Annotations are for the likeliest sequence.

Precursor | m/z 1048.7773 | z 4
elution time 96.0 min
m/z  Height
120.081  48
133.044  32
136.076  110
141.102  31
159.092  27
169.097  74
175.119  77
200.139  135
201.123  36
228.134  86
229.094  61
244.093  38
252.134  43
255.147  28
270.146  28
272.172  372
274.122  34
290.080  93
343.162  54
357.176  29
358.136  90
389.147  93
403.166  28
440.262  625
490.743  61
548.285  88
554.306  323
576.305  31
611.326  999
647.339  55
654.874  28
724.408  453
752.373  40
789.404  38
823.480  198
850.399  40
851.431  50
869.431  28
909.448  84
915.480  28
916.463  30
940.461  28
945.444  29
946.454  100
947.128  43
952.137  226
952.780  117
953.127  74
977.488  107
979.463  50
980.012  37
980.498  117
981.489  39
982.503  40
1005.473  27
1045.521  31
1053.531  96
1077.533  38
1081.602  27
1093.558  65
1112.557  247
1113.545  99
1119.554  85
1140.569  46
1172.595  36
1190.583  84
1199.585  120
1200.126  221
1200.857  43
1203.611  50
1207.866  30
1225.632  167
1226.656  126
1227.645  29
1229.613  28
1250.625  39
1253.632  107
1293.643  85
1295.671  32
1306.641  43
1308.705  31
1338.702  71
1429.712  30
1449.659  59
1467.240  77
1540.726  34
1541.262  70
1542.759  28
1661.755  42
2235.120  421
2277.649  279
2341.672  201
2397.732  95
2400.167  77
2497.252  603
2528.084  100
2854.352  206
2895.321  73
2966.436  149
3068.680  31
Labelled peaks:
175.119  y_1
272.172  y_2
440.262  y_4
554.306  y_5
611.326  y_6
724.408  y_7
823.480  y_8
1112.557  y_10
1225.632  y_11
1338.702  y_12
869.431  b_8
982.503  b_9
1081.602  b_10
1308.705  b_12
654.874  b_12++
915.480  b_17++
1053.531  b_19++
2235.120  b_20
1199.585  b_21++
2497.252  b_22
2854.352  b_25
952.137  b_25+++
255.147  y_2-NH3
851.431  b_8-H2O
980.012  b_18-H2O++
980.498  b_18-NH3++
1190.583  b_21-H2O++
141.102  PA-CO internal
169.097  PA internal
200.139  NL-CO internal
201.123  LS internal
228.134  NL internal
229.094  NN internal
244.093  DQ internal
274.122  IC(cam) internal
290.080  C(cam)E internal
357.176  DQL internal
358.136  NNE internal
389.147  C(cam)EV internal
403.166  IC(cam)E internal
120.081  imm. F
133.044  imm. C(cam)
136.076  imm. Y
Shortlist:
#1 KDQLSPAEIVNLPSHVTFEEYVNNEIIC(cam)EVLGNPAPR | 98%
Modified residues: carbamidomethylation on C28 | Elemental formula: C185H291N49O60S | Share of listed intensity explained: 64% | Source protein: Terribly reduced optic lobes, isoform BD (trol, A0ACD4DAU3) | Protein's organism: Drosophila melanogaster | Measured neutral mass: 4191.080 Da | Order taken from the database: K1-E8, N11-L12, P13-T17, F18-E19, N23-E25, C28-E29, P34-A35

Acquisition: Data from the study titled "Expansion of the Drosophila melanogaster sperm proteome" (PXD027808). Taxon: Drosophila melanogaster. Sample details: strain: w1118; material: sperm from seminal vesicles; time: 7 days old; medium: cornmeal medium. For digestion, trypsin was used. The data come from Q Exactive.